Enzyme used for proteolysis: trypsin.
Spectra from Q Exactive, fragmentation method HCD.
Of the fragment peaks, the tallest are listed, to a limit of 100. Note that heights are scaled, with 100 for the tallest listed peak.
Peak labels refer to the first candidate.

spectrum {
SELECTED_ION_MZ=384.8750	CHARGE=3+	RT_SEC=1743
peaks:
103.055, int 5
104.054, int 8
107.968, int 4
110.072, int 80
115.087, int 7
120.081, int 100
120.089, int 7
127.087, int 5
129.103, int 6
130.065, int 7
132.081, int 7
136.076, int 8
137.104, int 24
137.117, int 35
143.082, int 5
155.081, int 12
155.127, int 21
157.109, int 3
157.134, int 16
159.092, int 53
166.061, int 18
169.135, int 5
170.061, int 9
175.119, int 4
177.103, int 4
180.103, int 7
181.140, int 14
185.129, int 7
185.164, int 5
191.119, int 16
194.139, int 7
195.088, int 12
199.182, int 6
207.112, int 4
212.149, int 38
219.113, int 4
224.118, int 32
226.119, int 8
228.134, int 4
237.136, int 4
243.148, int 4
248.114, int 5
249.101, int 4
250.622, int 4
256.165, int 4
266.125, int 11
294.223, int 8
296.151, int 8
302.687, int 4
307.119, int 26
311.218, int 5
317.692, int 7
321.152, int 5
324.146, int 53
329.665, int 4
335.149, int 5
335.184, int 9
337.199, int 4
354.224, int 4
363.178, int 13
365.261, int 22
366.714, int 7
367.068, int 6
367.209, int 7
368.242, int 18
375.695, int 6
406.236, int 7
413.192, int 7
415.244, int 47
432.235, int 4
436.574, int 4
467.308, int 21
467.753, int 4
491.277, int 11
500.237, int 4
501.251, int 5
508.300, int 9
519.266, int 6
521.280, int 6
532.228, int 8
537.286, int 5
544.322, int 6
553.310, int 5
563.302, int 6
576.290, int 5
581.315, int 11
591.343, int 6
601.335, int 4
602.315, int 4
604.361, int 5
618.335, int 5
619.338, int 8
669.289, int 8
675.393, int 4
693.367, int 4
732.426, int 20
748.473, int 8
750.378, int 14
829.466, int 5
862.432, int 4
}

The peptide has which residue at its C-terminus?
The residue is lysine (K).

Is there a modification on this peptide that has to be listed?
Yes, the peptide has a heavy SILAC label on K11.

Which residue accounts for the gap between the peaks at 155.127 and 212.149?
Gap: 57.022 | Match: glycine (G) | Residue mass: 57.021

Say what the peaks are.
immonium H 110.072; y_1-H2O 137.117; y_1 155.127; immonium W 159.092; y_2-H2O 194.139; y_2 212.149; int(PGA) 226.119; int(VGV) 256.165; b_5-H2O 2+ 266.125; a_2 296.151; y_6 2+ 302.687; y_3 311.218; b_2 324.146; int(HPGA) 363.178; y_8 2+ 366.714; y_4 368.242; y_9 2+ 415.244; y_5 467.308; int(PGAHVG) 519.266; y_6 604.361; y_8 732.426

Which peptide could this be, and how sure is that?
WHPGAHVGVGK[Label:13C(6)15N(2)]
How sure: 90%

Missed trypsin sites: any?
No site was missed.

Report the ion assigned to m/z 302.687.
The peak at m/z 302.687 is y_6 2+: the last 6 residues (HVGVGK), charge 2+.